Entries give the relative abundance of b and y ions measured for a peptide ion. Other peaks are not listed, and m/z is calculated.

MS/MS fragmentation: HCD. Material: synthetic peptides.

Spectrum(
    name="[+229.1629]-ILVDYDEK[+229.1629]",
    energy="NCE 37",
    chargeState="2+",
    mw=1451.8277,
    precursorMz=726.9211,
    mass=[343.254,376.276,456.338,505.318,555.407,620.345,670.434,783.409,833.497,898.436,948.524,997.504,1077.567,1110.588],
    height=[100.0,42.0,73.0,81.0,29.0,17.0,62.0,46.0,6.0,28.0,27.0,20.0,7.0,29.0],
    ion=["b1","y1","b2","y2","b3","y3","b4","y4","b5","y5","b6","y6","b7","y7"]
)

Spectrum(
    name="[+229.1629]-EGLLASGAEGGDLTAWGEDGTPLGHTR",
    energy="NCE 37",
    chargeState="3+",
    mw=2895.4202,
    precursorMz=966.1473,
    mass=[175.119,276.167,340.696,359.213,413.226,416.234,470.247,529.318,583.331,642.402,680.384,713.440,800.472,838.453,857.493,928.530,953.480,1057.573,1082.522,1114.594,1139.544,1171.616,1286.643,1325.623,1396.660,1497.708,1500.774,1571.811],
    height=[51.0,23.0,14.0,17.0,11.0,12.0,33.0,52.0,10.0,96.0,74.0,100.0,42.0,90.0,53.0,54.0,25.0,42.0,19.0,17.0,92.0,13.0,51.0,41.0,20.0,11.0,15.0,11.0],
    ion=["y1","y2","y6++","b1","y3","b2","y4","b3","y5","b4","y6","b5","b6","y8","b7","b8","y9","b9","y10","b10","y11","b11","b12","y12","y13","y14","b14","b15"]
)

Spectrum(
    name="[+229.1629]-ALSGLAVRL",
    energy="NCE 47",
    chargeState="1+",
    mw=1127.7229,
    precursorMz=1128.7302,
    mass=[288.203,301.207,387.271,414.291,458.309,501.323,558.345,671.429,742.466,841.534,997.636],
    height=[4.0,100.0,1.0,44.0,2.0,44.0,68.0,27.0,13.0,2.0,2.0],
    ion=["y2","b1","y3","b2","y4","b3","b4","b5","b6","b7","b8"]
)

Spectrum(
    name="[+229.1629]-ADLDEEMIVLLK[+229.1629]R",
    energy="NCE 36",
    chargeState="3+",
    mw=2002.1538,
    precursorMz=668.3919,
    mass=[175.119,301.207,379.776,416.234,429.310,485.852,529.318,532.377,551.373,615.894,644.345,645.461,680.415,737.929,758.545,773.388,794.471,851.984,857.613,902.430,915.028,970.697,1033.471,1146.555,1245.623,1359.823,1471.792,1474.850],
    height=[87.0,22.0,11.0,52.0,18.0,11.0,16.0,10.0,50.0,33.0,79.0,13.0,82.0,11.0,27.0,51.0,64.0,41.0,35.0,100.0,92.0,13.0,89.0,39.0,17.0,10.0,8.0,12.0],
    ion=["y1","b1","y4++","b2","y5++","y6++","b3","y2","y7++","y8++","b4","y3","y9++","y10++","y4","b5","y11++","y12++","y5","b6","b12++","y6","b7","b8","b9","y9","b11","y10"]
)

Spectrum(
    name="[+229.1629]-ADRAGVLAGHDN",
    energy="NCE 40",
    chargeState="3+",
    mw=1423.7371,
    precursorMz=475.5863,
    mass=[133.061,248.088,286.671,301.207,350.701,385.147,400.235,416.234,442.168,456.777,492.295,513.205,520.806,700.394,799.462,912.546,1040.605],
    height=[5.0,3.0,4.0,3.0,5.0,3.0,11.0,8.0,1.0,23.0,32.0,1.0,100.0,1.0,4.0,2.0,3.0],
    ion=["y1","y2","b3++","b1","b5++","y3","b6++","b2","y4","b7++","b8++","y5","b9++","b5","b6","b7","b9"]
)

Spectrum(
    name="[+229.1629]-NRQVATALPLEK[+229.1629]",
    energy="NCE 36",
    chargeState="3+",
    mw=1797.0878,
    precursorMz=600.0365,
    mass=[250.661,309.705,314.690,358.231,364.224,376.276,399.743,414.773,450.267,485.785,500.314,505.318,542.327,590.854,618.402,647.396,711.917,715.455,727.441,798.478,828.539,970.563,1000.624,1083.647,1422.827],
    height=[2.0,1.0,3.0,29.0,3.0,21.0,5.0,2.0,32.0,76.0,2.0,40.0,49.0,6.0,29.0,4.0,2.0,100.0,2.0,3.0,6.0,25.0,2.0,24.0,1.0],
    ion=["b2++","y3++","b3++","y4++","b4++","y1","b5++","y5++","b6++","b7++","b2","y2","b8++","b9++","y3","b10++","b11++","y4","b4","b5","y5","b7","y7","b8","b11"]
)

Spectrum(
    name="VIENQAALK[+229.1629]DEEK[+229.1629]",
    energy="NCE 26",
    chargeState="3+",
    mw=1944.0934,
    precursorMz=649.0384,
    mass=[213.160,342.202,376.276,456.245,505.318,553.827,584.304,598.864,610.369,634.361,645.887,655.341,656.377,681.406,726.378,745.435,749.388,802.456,839.462,866.978,923.520],
    height=[27.8,8.3,11.1,5.6,16.7,44.4,77.8,8.3,44.4,16.7,72.2,5.6,5.6,94.4,5.6,27.8,30.6,52.8,2.8,100.0,2.8],
    ion=["b2","b3","y1","b4","y2","y5++","b5","b9++","y6++","y3","y7++","b6","b10++","y8++","b7","y9++","y4","y10++","b8","y11++","y12++"]
)

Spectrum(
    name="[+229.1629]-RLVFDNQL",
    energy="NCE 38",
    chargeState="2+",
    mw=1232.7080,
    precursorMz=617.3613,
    mass=[132.102,260.160,373.250,386.271,430.763,487.785,499.355,551.814,598.424,745.492,860.519,974.562,1102.621],
    height=[5.0,1.0,4.0,6.0,100.0,19.0,2.0,17.0,4.0,2.0,10.0,7.0,1.0],
    ion=["y1","y2","b4++","b1","b5++","b6++","b2","b7++","b3","b4","b5","b6","b7"]
)

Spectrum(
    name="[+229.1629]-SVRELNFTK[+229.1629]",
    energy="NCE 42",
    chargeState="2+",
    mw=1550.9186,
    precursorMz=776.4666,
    mass=[317.202,376.276,416.271,477.323,568.835,572.372,618.369,624.392,701.414,738.435,814.498,851.519,928.541,980.561,1075.610,1176.657,1235.731],
    height=[71.0,100.0,47.0,38.0,7.0,29.0,6.0,31.0,20.0,31.0,13.0,18.0,21.0,21.0,7.0,19.0,5.0],
    ion=["b1","y1","b2","y2","y7++","b3","y8++","y3","b4","y4","b5","y5","b6","y6","b7","b8","y8"]
)

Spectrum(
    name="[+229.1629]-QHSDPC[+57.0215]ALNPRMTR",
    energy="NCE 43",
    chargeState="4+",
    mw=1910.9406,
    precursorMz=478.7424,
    mass=[175.119,248.147,276.167,291.664,330.684,349.177,358.229,387.706,397.703,407.207,444.248,477.719,479.766,495.288,559.781,563.308,582.320,608.308,660.361,697.347,774.404,958.525,1118.556],
    height=[43.0,35.0,5.0,19.0,9.0,43.0,100.0,6.0,2.0,10.0,7.0,4.0,27.0,21.0,36.0,5.0,4.0,50.0,4.0,16.0,2.0,1.0,1.0],
    ion=["y1","b2++","y2","b3++","y5++","b4++","b1","y6++","b5++","y3","y7++","b6++","y8++","b2","y9++","y4","b3","y10++","y5","b4","y6","y8","y9"]
)